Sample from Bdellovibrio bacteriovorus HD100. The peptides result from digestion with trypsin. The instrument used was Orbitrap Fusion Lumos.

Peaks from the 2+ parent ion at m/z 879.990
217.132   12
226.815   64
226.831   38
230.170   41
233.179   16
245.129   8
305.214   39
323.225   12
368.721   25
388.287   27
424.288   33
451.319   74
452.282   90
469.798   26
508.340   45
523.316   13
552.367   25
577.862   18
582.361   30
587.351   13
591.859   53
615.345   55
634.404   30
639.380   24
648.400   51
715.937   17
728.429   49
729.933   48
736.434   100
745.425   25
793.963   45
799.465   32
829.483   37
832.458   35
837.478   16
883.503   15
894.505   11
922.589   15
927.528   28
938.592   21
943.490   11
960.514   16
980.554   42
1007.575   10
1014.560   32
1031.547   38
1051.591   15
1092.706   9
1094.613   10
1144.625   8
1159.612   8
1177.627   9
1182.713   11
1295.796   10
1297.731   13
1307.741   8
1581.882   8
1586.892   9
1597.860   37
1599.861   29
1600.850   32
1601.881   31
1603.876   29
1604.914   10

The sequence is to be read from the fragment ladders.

The uncharged mass of the precursor at m/z 879.990 (2+) is 1757.965 Da.

y ions read from the C-terminal end; the starting point is water plus a proton (19.018):
y1 451.319: +432.301 = K(+304.21)
y2 582.361: +131.042 = M
y3 745.425: +163.064 = Y
y4 832.458: +87.033 = S
y5 960.514: +128.056 = Q
y6 1031.547: +71.033 = A
y7 1144.625: +113.078 = L/I
Subtract the last y ion from the whole peptide (MH+): 614.35 = possibly F + Y, after taking off the terminal +304.21 (order not shown)

b series from the N-terminal end, starting value H+ (1.007):
b1 452.282: +451.275 = F with the terminal +304.21
b2 615.345: +163.063 = Y
b3 728.429: +113.084 = L/I
b4 799.465: +71.036 = A
b5 927.528: +128.063 = Q
b6 1014.560: +87.032 = S
b7 1177.627: +163.067 = Y
MH+ less water exceeds the last b ion by 563.34, corresponding to possibly K(+304.21) + M (order not shown)

Result: [+304.2071]-FYLAQSYMK[+304.2071], 1757.967 Da (calculated). The masses do not tell L from I, so that choice is not read from the ladders.

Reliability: very strong
Peak annotations: 452.282: b1+, 451.319: y1+, 615.345: b2+, 728.429: b3+, 305.214: intact tag, 1031.547: y6+, 832.458: y4+, 424.288: a1+, 799.465: b4+, 1014.560: b6+, 582.361: y2+, 927.528: b5+, 745.425: y3+, 960.514: y5+, 587.351: a2+, 943.490: y5-NH3+, 1177.627: b7+, 1159.612: b7-H2O+, 1144.625: y7+
Looks chimeric with: [+304.2071]-SNK[+304.2071]PFIYQAPFPMGK[+304.2071], charge 3, m/z 879.84; its peaks: 508.340: y2+, 639.380: y3+, 736.434: y4+, 883.503: y5+, 938.592: b3+, 980.554: y6+, 1051.591: y7+, 1182.713: b5+, 1295.796: b6+